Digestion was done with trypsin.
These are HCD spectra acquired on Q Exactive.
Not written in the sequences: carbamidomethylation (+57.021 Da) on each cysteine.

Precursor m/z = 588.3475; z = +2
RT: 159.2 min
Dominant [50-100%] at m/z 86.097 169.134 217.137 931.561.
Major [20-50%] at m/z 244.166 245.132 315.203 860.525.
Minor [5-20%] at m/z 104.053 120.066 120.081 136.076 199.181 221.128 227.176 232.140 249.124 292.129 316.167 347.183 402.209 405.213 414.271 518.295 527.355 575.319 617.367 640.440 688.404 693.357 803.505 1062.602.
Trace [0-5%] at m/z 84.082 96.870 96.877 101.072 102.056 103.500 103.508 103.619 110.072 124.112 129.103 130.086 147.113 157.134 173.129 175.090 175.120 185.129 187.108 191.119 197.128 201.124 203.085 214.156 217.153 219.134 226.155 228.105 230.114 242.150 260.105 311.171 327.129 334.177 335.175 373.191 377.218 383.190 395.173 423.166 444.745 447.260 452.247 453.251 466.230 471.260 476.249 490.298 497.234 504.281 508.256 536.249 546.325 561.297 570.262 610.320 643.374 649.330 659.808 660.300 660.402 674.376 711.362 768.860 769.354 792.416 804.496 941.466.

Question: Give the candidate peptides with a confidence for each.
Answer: LMAGYILVAPK, 0.99

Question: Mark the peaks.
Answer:
* 84.082 = imm. K-NH3
* 86.097 = imm. L/I
* 104.053 = imm. M
* 129.103 = y1-H2O
* 130.086 = y1-NH3
* 136.076 = imm. Y
* 147.113 = y1
* 175.090 = internal MA-CO
* 199.181 = internal IL-CO
* 203.085 = internal MA
* 217.137 = a2
* 226.155 = y2-H2O
* 227.176 = internal IL
* 244.166 = y2
* 245.132 = b2
* 260.105 = internal MAG
* 292.129 = internal AGY
* 315.203 = y3
* 316.167 = b3
* 334.177 = internal GYI
* 373.191 = b4
* 405.213 = internal AGYI
* 414.271 = y4
* 447.260 = internal GYIL
* 508.256 = a5
* 527.355 = y5
* 536.249 = b5
* 640.440 = y6
* 803.505 = y7
* 860.525 = y8
* 931.561 = y9
* 1062.602 = y10

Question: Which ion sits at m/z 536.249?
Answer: Peak m/z 536.249 -> b5: the first 5 residues (LMAGY), charge 1+.

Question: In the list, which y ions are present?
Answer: y1, y2, y3, y4, y5, y6, y7, y8, y9 and y10.

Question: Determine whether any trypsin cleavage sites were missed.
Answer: Missed sites: 0.